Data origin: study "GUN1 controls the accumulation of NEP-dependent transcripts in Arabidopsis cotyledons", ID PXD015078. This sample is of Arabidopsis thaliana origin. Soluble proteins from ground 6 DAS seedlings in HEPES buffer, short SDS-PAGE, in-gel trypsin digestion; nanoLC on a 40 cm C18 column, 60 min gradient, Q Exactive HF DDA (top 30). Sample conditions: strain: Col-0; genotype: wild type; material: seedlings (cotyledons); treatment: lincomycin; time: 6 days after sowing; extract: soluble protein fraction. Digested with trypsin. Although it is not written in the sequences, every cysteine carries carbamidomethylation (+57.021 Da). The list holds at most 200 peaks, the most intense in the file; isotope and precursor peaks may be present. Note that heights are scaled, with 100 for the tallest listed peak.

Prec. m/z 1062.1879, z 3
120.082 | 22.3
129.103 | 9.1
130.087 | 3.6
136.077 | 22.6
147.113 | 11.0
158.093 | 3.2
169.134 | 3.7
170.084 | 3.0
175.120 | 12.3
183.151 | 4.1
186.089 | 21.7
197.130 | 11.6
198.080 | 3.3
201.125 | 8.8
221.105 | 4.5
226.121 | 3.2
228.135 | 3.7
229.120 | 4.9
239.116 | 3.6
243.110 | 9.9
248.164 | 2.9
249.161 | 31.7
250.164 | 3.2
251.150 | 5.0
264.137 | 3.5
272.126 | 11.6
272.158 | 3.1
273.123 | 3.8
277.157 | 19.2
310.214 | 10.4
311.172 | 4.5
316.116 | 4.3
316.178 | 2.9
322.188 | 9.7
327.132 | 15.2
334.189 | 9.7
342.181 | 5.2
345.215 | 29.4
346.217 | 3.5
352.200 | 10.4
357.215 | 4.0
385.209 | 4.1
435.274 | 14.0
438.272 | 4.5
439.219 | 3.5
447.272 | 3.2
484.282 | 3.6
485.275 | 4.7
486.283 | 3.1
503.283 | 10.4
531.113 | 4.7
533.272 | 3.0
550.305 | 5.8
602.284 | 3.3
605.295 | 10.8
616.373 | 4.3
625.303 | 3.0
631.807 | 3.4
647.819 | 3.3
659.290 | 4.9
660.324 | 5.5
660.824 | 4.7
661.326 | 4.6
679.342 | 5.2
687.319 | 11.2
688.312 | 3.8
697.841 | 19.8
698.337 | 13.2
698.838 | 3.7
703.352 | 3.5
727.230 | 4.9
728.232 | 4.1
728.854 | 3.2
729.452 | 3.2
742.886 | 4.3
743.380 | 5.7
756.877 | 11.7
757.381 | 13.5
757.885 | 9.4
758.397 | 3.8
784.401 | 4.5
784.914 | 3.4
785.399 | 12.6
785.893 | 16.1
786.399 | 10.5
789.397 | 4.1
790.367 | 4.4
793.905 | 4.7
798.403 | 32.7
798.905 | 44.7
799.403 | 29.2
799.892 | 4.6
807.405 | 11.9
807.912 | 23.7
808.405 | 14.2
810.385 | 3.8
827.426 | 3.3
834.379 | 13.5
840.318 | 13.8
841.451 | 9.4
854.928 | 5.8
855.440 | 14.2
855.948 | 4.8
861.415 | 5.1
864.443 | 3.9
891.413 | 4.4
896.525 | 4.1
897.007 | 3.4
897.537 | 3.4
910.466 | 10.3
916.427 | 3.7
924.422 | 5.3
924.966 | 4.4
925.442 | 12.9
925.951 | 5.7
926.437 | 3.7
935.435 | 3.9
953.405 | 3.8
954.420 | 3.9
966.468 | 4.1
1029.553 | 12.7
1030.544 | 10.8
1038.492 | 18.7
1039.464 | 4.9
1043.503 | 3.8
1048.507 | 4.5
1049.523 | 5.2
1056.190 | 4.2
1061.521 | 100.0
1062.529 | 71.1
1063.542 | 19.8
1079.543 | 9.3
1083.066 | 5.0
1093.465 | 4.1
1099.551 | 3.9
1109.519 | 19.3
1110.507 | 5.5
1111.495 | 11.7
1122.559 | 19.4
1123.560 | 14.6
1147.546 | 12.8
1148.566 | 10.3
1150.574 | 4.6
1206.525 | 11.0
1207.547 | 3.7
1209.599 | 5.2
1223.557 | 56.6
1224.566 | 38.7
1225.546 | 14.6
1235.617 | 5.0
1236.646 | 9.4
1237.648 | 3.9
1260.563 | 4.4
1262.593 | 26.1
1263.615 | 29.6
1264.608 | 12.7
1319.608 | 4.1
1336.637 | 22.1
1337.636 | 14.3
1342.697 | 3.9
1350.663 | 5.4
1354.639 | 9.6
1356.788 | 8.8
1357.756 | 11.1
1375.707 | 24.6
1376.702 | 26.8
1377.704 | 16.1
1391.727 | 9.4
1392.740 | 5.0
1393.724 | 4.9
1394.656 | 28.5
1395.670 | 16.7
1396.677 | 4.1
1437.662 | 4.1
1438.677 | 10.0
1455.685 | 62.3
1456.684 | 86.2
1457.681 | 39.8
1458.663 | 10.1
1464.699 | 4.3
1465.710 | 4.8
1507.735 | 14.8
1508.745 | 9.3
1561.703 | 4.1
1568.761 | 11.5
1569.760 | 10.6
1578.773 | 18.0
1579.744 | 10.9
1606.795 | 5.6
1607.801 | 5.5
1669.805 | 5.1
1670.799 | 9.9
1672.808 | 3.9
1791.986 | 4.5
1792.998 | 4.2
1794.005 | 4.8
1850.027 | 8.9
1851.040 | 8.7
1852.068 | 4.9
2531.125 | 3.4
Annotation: imm. F at 120.082, a2 at 158.093, y1 at 175.120, b2 at 186.089, b3 at 273.123, internal-AED at 316.116, y2 at 322.188, y3 at 435.274, y4-NH3 at 533.272, y4 at 550.305, b12-NH3^2 at 631.807, y5 at 679.342, b13^2 at 697.841, b13^2 iso1 at 698.337, b13^2 iso2 at 698.838, y6 at 810.385, y7 at 924.422, b17^2 at 924.966, b9 at 966.468, prec-H2O^3 at 1056.190, b10 at 1079.543, y9 at 1109.519, b21-NH3^2 at 1122.559, b11 at 1150.574, y10-NH3 at 1206.525, y10 at 1223.557, y10 iso1 at 1224.566, b12-NH3 at 1262.593, y11-NH3 at 1319.608, y11 at 1336.637, y11 iso1 at 1337.636, y23^2 at 1350.663, b13 at 1394.656, b13 iso1 at 1395.670, b13 iso2 at 1396.677, y12 at 1464.699, y12 iso1 at 1465.710, b14 at 1507.735, b14 iso1 at 1508.745, y13-NH3 at 1561.703, b15 at 1606.795, b15 iso1 at 1607.801
Suggested sequence: NASPDPLRDIAEDIVNQINANNMEDIFR (0.99)
Mods: none
Monoisotopic mass: 3183.5255 Da
Precursor error: +5.1 ppm
Matched intensity: 23%
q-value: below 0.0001
Measured neutral mass: 3183.542 Da
Order taken from the database: N1-A2, P4-D5, P6-D9, E12-D13, A20-N21